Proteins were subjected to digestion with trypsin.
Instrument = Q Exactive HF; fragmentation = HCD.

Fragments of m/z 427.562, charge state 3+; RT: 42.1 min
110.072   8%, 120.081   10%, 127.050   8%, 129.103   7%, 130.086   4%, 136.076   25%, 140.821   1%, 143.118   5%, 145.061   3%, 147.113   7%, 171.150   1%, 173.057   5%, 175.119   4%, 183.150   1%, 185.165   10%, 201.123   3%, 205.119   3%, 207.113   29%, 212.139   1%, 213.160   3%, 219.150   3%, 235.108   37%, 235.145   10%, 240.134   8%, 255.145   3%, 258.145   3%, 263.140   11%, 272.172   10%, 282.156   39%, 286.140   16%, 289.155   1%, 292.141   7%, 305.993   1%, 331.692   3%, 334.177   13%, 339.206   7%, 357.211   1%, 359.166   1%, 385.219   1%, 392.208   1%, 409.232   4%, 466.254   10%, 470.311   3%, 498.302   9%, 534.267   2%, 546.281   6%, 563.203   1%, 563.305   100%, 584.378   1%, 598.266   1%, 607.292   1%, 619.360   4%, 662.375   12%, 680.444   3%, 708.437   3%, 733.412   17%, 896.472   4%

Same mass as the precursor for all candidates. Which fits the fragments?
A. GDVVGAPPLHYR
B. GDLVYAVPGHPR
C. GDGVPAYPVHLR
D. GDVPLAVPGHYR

B
In terms of matched b and y ions, the counts are 2 for A, 13 for B, 2 for C and 2 for D.

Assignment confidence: 0.99
Fragment matches: 175.119: y1+, 272.172: y2+, 409.232: y3+, 205.119: y3++, 466.254: y4+, 563.305: y5+, 282.156: y5++, 662.375: y6+, 331.692: y6++, 733.412: y7+, 896.472: y8+, 173.057: b2+, 286.140: b3+, 255.145: y2-NH3+, 392.208: y3-NH3+, 546.281: y5-NH3+, 145.061: a2+, 258.145: a3+, 185.165: internal LV-CO, 207.113: internal YA-CO, 213.160: internal LV, 235.108: internal YA, 235.145: internal VY-CO, 263.140: internal VY, 292.141: internal PGH, 334.177: internal VYA, 110.072: imm(H), 136.076: imm(Y)